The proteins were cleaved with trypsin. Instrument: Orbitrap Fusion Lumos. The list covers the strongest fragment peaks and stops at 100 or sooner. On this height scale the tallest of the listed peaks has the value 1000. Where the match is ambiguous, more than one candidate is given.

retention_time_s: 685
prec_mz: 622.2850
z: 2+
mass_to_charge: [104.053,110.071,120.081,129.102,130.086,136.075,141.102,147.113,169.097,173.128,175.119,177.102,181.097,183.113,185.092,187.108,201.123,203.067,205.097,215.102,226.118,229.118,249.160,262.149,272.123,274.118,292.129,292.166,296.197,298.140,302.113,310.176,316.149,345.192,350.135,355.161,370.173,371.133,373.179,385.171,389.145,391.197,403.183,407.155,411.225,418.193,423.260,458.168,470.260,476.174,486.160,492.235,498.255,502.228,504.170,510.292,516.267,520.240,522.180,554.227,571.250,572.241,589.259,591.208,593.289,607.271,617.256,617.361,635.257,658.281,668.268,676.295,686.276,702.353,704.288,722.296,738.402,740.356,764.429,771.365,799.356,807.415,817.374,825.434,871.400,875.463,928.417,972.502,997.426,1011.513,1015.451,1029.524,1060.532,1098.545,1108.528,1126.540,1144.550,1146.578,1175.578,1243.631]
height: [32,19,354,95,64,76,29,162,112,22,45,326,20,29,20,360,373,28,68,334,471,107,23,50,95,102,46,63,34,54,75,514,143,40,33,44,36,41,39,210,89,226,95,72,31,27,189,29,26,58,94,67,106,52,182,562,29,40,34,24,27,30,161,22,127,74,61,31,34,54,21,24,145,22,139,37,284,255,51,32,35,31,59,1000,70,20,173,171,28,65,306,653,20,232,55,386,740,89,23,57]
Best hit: DLSGMFTTESR
Posterior probability: 99%
Competing matches: none in contention
Formula: C51H82N14O20S | Theoretical neutral mass: 1242.5551 Da | Precursor error: +0.3 ppm | Intensity explained: 19% | Bonds covered: 9 of 10 | Residues the ladder does not order: D1-L2
Annotation:
104.053	Imm-M
120.081	Imm-F
175.119	y1
201.123	a2
229.118	b2
262.149	y2
298.140	b3-18
316.149	b3
355.161	b4-18
391.197	y3
492.235	y4
593.289	y5
740.356	y6
871.400	y7
928.417	y8
997.426	y9-18
1015.451	y9